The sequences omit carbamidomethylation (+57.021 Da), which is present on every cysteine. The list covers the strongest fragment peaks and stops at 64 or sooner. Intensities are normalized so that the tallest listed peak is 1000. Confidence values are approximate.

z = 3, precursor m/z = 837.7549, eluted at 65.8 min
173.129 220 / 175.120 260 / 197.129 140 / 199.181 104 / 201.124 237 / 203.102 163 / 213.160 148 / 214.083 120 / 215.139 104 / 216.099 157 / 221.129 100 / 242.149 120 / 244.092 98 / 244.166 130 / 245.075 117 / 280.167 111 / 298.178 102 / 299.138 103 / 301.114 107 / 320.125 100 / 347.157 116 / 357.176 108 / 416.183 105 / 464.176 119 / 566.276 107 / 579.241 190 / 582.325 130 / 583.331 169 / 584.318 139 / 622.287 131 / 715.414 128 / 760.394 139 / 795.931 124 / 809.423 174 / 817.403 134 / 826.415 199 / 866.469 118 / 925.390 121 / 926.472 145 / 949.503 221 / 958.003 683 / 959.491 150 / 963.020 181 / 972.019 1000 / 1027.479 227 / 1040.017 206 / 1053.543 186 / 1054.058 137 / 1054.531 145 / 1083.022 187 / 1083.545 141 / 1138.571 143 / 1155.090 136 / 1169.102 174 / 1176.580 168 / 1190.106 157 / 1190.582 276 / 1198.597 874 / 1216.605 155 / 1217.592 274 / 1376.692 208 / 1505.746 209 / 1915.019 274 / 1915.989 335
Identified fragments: none made
Peptide: not identified

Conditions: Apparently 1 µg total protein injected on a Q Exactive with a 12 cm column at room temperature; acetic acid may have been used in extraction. Enzymatic digestion was performed using trypsin. Fragmentation mode: HCD.